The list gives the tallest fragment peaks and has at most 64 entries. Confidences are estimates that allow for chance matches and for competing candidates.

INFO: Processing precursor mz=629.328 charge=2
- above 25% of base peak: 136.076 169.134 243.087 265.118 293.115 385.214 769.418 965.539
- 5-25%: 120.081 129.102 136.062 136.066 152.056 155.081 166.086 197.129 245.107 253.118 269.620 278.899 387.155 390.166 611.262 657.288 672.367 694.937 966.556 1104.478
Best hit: YEPVPGETIPR - likely
Marked peaks:
672.37 y6
769.42 y7
385.21 y7++
965.54 y9
293.12 b2
390.17 b3
265.12 a2
155.08 int. PG
169.13 int. PV-CO
197.13 int. PV
136.08 immonium Y

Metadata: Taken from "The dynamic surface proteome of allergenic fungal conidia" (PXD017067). Sample conditions: strain: CEA10; material: resting conidia. For digestion, trypsin was used. Data were collected on Q Exactive.